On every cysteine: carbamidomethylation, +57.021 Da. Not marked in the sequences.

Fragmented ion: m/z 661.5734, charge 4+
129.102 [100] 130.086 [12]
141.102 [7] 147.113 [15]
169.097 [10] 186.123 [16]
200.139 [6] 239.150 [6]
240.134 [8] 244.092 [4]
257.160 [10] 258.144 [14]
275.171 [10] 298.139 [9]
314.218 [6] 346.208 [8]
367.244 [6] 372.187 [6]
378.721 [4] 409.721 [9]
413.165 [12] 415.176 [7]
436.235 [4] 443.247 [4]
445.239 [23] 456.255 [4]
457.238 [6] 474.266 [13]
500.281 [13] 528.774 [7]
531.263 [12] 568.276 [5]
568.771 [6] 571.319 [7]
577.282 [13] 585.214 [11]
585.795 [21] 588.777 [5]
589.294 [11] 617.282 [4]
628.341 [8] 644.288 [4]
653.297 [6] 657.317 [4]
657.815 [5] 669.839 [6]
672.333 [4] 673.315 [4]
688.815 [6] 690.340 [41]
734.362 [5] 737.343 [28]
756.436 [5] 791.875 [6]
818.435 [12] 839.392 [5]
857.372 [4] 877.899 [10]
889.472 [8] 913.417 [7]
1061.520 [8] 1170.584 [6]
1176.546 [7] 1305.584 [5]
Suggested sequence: KGKADAGKEGNNPAEN[Deamidated]GDAKTDQAQK
Assignment confidence: 99%
Modifications: deamidation on N16 | Calculated monoisotopic mass: 2642.2532 Da | Intensity explained: 91% | Backbone bonds with an ion: 20 of 25 | Source protein: Non-histone chromosomal protein HMG-17 (HMGN2, P05204) | Residues: 57-82 | Order taken from the database: K1-G2, A4-D5, E9-N11, G17-D18
Interpreted peaks:
- 129.102: y1-H2O
- 690.340: y6
- 737.343: y14++
- 445.239: y8++
- 585.795: b12++
- 186.123: b2
- 147.113: y1
- 258.144: y2-NH3
- 500.281: b5
- 577.282: b12-NH3++
- 474.266: y4
- 413.165: int. PAEN[Deamidated]
- 818.435: y7
- 531.263: y10++
- 130.086: y1-NH3
- 589.294: y5
- 585.214: int. PAEN[Deamidated]GD
- 877.899: b18++
- 275.171: y2
- 257.160: y2-H2O
- 169.097: b2-NH3
- 298.139: int. PAE
- 409.721: y7++
- 1061.520: y10
- 346.208: y3
- 889.472: y8
- 628.341: b7
- 571.319: b6
- 528.774: b11++
- 1176.546: y11
- 913.417: b19++
- 314.218: b3
- 653.297: y12++
- 791.875: b16++
- 669.839: b14++
- 457.238: y4-NH3
- 372.187: int. GKAD
- 688.815: y13++
- 1170.584: b12
- 200.139: int. KA
- 367.244: b4-H2O
- 734.362: b15++
- 588.777: y11++
- 756.436: b8
- 1305.584: y12
- 657.317: p-NH3++++
- 436.235: y8-H2O++
- 672.333: y6-H2O
- 644.288: y12-H2O++
- 673.315: y6-NH3
- 456.255: y4-H2O
- 244.092: int. DQ
- 378.721: b8++

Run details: The sample was prepared from Homo sapiens. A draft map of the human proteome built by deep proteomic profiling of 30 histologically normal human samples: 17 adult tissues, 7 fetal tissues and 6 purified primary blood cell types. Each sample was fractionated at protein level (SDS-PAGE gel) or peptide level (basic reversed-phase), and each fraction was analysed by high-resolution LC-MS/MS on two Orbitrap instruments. The proteins underwent trypsin digestion. Tandem mass spectra were obtained by HCD.